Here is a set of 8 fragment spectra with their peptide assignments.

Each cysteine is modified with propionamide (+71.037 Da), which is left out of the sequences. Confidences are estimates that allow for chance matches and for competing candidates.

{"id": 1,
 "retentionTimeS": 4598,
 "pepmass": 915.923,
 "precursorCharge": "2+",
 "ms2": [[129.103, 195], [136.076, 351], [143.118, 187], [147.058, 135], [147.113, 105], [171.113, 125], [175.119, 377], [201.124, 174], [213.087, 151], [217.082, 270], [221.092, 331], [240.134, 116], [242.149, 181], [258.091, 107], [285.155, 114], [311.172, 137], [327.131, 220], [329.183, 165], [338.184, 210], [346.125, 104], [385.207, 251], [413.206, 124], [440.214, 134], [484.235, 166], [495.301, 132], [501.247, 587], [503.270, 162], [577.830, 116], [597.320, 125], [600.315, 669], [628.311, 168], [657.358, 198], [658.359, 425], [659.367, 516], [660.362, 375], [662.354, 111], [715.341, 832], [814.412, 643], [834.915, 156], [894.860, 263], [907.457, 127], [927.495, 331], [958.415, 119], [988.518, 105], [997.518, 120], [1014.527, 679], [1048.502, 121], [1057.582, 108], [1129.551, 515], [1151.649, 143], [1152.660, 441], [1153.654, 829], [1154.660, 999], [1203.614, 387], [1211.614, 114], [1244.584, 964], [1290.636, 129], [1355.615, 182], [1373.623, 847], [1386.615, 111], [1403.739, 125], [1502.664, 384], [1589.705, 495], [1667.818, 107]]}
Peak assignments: imm. Y (136.076) | int GL-28 (143.118) | int GL (171.113) | y1 (175.119) | int LS (201.124) | int SE (217.082) | b3 (242.149) | b4-18 (311.172) | b4 (329.183) | y2 (338.184) | int SEE (346.125) | b5-18 (440.214) | y3 (501.247) | y4 (600.315) | y5 (715.341) | y6 (814.412) | y7 (927.495) | y8 (1014.527) | y9 (1129.551) | y10 (1244.584) | y11-18 (1355.615) | y11 (1373.623) | y12 (1502.664) | y13 (1589.705)
Assignment: AGLSEEDDSLVDVYYR
Confidence: 99%
Runners-up: nothing close
PTMs: none; Intensity explained: 52%; Protein: Protein RRP5 homolog (PDCD11, Q14690); Residues: 1490-1505; Order not fixed by the main ion series: A1-L3

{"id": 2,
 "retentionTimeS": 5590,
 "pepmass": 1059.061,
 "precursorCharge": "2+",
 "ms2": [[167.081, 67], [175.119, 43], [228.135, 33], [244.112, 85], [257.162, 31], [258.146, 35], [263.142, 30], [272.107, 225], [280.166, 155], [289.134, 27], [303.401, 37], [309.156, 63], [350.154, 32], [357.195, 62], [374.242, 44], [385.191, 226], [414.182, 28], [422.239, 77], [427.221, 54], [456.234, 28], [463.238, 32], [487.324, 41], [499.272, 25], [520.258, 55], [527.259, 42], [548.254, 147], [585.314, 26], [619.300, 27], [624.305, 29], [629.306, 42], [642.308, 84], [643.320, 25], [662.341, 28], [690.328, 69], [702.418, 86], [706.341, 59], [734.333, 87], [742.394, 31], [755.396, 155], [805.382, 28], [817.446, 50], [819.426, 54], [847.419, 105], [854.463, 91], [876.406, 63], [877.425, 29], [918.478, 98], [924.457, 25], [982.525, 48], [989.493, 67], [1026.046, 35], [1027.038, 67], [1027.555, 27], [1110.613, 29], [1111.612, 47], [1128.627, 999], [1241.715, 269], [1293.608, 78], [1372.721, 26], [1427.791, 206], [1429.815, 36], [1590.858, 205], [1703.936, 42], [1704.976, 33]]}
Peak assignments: int VQ (228.135) | int PC-28 (244.112) | y2-18 (257.162) | y2-17 (258.146) | int PC (272.107) | y3 (374.242) | int PCI (385.191) | b4 (414.182) | int PLTD (427.221) | y4 (487.324) | a5 (499.272) | b5 (527.259) | int PCIY (548.254) | int PLTDSQ (642.308) | b6 (690.328) | y6 (702.418) | int PCIYW (734.333) | y7 (817.446) | int PCIYWL (847.419) | b7 (876.406) | y8 (918.478) | b8 (989.493) | y10-18 (1110.613) | y10-17 (1111.612) | y10 (1128.627) | y11 (1241.715) | y12 (1427.791) | y13 (1590.858) | y14 (1703.936)
Assignment: AAPCIYWLPLTDSQIVQK
Confidence: 99%
Runners-up: nothing close
PTMs: only the fixed ones; Intensity explained: 67%; Protein: Apoptotic chromatin condensation inducer in the nucleus (ACIN1, Q9UKV3); Residues: 1220-1237; Order not fixed by the main ion series: A1-C4, P9-L10, S13-Q14, V16-K18

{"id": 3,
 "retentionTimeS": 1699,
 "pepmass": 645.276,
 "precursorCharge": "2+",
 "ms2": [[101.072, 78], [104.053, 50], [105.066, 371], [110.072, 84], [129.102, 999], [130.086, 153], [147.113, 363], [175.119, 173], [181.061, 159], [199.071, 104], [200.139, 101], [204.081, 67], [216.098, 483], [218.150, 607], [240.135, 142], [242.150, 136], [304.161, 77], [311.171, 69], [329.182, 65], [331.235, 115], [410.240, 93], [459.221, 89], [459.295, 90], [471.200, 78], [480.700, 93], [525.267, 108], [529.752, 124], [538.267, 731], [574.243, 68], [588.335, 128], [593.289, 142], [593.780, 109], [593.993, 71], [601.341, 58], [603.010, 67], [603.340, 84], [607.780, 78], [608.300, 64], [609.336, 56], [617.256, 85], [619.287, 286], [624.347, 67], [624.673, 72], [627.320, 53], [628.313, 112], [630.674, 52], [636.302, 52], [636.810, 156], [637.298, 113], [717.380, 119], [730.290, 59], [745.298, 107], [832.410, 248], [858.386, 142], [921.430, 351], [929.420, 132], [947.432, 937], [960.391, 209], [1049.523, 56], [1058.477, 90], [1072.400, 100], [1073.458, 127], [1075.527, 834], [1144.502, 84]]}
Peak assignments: imm. H (110.072) | y1-18 (129.102) | y1-17 (130.086) | y1 (147.113) | y2-18 (200.139) | a2 (204.081) | y2 (218.150) | y10 (1058.477) | b10 (1072.400)
Assignment: GCSEDHSGLDAK
Confidence: 90%
Runners-up: nothing close
PTMs: only the fixed ones; Intensity explained: 23%; Protein: Protein PRRC2B (PRRC2B, Q5JSZ5); Residues: 1183-1194; Order not fixed by the main ion series: G1-C2, S3-D10

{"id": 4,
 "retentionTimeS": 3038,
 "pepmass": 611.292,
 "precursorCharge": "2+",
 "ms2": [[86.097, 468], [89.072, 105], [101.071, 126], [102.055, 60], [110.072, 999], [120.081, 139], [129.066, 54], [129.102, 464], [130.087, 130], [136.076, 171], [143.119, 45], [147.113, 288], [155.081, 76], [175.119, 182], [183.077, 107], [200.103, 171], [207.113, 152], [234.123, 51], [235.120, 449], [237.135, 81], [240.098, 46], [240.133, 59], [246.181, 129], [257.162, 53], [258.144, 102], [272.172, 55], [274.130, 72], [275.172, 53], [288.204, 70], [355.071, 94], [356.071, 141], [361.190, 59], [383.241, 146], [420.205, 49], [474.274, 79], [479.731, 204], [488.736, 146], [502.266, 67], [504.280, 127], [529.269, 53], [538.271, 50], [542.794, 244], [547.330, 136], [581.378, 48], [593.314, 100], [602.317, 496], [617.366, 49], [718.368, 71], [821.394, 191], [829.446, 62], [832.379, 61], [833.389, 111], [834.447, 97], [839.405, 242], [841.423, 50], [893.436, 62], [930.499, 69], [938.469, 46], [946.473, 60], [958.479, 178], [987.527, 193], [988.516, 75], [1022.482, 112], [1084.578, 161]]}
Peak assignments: imm. L/I (86.097) | imm. Q (101.071) | imm. E (102.055) | y1 (175.119) | b2-17 (183.077) | b2 (200.103) | y2 (288.204) | y4 (504.280) | y5 (617.366) | y7-64 (829.446) | y7 (893.436) | y8-64 (958.479) | y8 (1022.482)
Assignment: AQEEM[+15.9949]ISELR
Confidence: 90%
Runners-up: nothing close
PTMs: oxidation on M5; Intensity explained: 20%; Protein: Citron Rho-interacting kinase (CIT, O14578); Residues: 804-813; Order not fixed by the main ion series: A1-Q2, E4-M5, S7-E8

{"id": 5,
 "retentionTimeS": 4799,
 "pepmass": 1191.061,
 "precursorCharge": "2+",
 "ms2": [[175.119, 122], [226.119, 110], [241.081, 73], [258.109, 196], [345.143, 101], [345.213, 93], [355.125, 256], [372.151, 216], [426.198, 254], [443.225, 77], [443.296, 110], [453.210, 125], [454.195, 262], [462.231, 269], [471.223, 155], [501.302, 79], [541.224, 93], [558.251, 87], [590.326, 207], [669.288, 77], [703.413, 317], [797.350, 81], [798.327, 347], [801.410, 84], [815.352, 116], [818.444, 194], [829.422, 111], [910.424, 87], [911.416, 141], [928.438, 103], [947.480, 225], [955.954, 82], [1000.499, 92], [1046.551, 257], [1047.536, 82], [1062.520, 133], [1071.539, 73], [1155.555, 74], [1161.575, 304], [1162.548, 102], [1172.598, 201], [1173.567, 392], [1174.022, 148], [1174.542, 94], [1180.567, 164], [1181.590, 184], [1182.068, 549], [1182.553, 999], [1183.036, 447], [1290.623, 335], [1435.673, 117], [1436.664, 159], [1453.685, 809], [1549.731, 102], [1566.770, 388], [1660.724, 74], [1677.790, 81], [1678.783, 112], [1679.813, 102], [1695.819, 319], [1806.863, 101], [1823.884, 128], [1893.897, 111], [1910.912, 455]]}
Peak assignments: b2-17 (241.081) | b2 (258.109) | int SQE (345.143) | b3-17 (355.125) | b3 (372.151) | a4 (443.225) | b4-18 (453.210) | b4-17 (454.195) | y4 (462.231) | b4 (471.223) | b5-17 (541.224) | b5 (558.251) | y5 (590.326) | b6-17 (669.288) | y6 (703.413) | b7-18 (797.350) | b7-17 (798.327) | y7-17 (801.410) | b7 (815.352) | y7 (818.444) | b8-18 (910.424) | b8-17 (911.416) | b8 (928.438) | y8 (947.480) | y16^2+ (955.954) | y9 (1046.551) | y18^2+ (1062.520) | y10 (1161.575) | precursor-18^2+ (1182.068) | precursor-17^2+ (1182.553) | y11 (1290.623) | y12-18 (1435.673) | y12-17 (1436.664) | y12 (1453.685) | y13-17 (1549.731) | y13 (1566.770) | b14-18 (1660.724) | y14-18 (1677.790) | y14-17 (1678.783) | y14 (1695.819) | y15-17 (1806.863) | y15 (1823.884) | y16-17 (1893.897) | y16 (1910.912)
Assignment: QENVSQEIYEDVEDLKNNSK
Confidence: 99%
Runners-up: nothing close
PTMs: none; Intensity explained: 76%; Protein: Cilia- and flagella-associated protein 97 (CFAP97, Q9P2B7); Residues: 284-303; Order not fixed by the main ion series: Q1-E2, N17-K20

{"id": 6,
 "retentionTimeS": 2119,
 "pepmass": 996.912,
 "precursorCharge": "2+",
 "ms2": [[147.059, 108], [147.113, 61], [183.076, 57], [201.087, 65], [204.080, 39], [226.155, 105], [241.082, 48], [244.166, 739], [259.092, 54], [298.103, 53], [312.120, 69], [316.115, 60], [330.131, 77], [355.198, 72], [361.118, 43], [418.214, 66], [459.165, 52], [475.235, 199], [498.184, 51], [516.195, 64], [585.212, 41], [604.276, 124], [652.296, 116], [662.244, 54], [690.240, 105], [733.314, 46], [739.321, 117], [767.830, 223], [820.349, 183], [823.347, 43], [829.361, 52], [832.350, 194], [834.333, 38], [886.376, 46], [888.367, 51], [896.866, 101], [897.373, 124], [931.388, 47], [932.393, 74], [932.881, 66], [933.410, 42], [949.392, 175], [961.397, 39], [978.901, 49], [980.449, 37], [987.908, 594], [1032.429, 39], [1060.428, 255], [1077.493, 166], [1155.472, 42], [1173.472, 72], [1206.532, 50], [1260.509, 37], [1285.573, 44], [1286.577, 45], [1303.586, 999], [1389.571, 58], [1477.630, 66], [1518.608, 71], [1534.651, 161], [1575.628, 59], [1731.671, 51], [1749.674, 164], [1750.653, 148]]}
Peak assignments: y1 (147.113) | b2-18 (183.076) | b2 (201.087) | y2-18 (226.155) | int EE-18 (241.082) | y2 (244.166) | int EE (259.092) | int EEG-18 (298.103) | b3-18 (312.120) | int EEG (316.115) | b3 (330.131) | int PEK (355.198) | int EGC (361.118) | y3 (418.214) | y4 (475.235) | b5-18 (498.184) | b5 (516.195) | y5 (604.276) | y11^2+ (652.296) | a6 (662.244) | b6 (690.240) | y6 (733.314) | y12^2+ (739.321) | y13^2+ (767.830) | y7 (820.349) | y14-18^2+ (823.347) | y14^2+ (832.350) | y15-17^2+ (888.367) | y15^2+ (896.866) | y15^2+ iso1 (897.373) | y8-18 (931.388) | y16^2+ (932.393) | y8 (949.392) | precursor-18^2+ (987.908) | y9 (1077.493) | b10-18 (1155.472) | b10 (1173.472) | y10 (1206.532) | b11 (1260.509) | y11-18 (1285.573) | y11-18 iso1 (1286.577) | y11 (1303.586) | y12 (1477.630) | b13 (1518.608) | y13 (1534.651) | b14 (1575.628) | b15 (1749.674)
Assignment: EAEEGCPEKESEEGCPK
Confidence: 99%
Runners-up: nothing close
PTMs: only the fixed ones; Intensity explained: 84%; Protein: 17S U2 SnRNP complex component HTATSF1 (HTATSF1, O43719); Residues: 457-473; Order not fixed by the main ion series: none

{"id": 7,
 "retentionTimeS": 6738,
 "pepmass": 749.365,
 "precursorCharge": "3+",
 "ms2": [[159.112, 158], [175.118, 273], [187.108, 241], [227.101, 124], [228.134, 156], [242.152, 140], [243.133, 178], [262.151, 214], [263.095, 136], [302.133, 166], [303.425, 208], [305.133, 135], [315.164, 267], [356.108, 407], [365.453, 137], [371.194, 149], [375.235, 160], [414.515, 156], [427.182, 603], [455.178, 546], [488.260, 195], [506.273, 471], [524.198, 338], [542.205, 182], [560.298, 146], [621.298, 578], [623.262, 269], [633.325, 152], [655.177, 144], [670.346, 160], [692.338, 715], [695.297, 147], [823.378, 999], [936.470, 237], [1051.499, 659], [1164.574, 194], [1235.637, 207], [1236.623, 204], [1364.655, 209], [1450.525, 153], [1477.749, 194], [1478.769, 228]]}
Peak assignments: int VS-28 (159.112) | y1 (175.118) | int VS (187.108) | int VQ (228.134) | int QL (242.152) | int LE (243.133) | y2 (262.151) | int DVS (302.133) | int SVQ (315.164) | b3 (356.108) | int QLE (371.194) | y3 (375.235) | a4 (427.182) | b4 (455.178) | y4-18 (488.260) | y4 (506.273) | b5-18 (524.198) | b5 (542.205) | y5 (621.298) | b6-18 (623.262) | y6 (692.338) | y7 (823.378) | y8 (936.470) | y9 (1051.499) | y10 (1164.574) | y12 (1364.655) | y13 (1477.749)
Assignment: [-17.0265]-QEDVSVQLEALDIMADMLSR
Confidence: 99%
Runners-up: nothing close
PTMs: cyclisation to pyroglutamate on the N-terminus; Intensity explained: 78%; Protein: Cullin-associated NEDD8-dissociated protein 1 (CAND1, Q86VP6); Residues: 145-164; Order not fixed by the main ion series: Q1-D3, V6-Q7, E9-A10

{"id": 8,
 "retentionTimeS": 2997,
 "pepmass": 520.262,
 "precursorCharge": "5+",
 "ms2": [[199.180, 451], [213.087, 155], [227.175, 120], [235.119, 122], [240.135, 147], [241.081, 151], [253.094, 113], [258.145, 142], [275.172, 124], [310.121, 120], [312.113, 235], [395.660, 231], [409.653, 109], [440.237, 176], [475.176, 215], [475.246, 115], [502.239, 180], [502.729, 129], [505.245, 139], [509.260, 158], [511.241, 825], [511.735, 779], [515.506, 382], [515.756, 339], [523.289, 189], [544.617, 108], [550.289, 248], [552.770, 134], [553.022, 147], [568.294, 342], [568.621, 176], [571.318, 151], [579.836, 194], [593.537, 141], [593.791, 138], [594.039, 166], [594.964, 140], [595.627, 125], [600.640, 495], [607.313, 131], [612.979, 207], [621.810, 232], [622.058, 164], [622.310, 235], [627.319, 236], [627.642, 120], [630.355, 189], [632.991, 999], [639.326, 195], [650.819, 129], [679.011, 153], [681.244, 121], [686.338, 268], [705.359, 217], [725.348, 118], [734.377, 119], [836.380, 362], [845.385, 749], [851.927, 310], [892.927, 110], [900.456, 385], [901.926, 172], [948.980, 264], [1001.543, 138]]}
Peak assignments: a2 (199.180) | b2 (227.175) | y3 (440.237) | int YCH (475.176) | y4 (568.294) | y15^3+ (600.640) | y16^3+ (632.991) | y10^2+ (639.326) | y5 (705.359) | y14^2+ (851.927) | y15^2+ (900.456) | y16^2+ (948.980)
Assignment: LLYCHPPPGRDPVTFQHQHQR
Confidence: 90%
Runners-up: nothing close
PTMs: only the fixed ones; Intensity explained: 28%; Protein: Large subunit GTPase 1 homolog (LSG1, Q9H089); Residues: 544-564; Order not fixed by the main ion series: Y3-H5, P8-D11, P12-Q16, H19-R21

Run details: The sample is from Homo sapiens. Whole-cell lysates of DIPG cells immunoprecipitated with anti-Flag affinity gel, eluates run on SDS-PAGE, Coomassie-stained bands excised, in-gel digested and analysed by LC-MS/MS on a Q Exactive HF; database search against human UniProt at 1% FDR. Proteins were proteolysed with trypsin. Acquired on Q Exactive HF with HCD.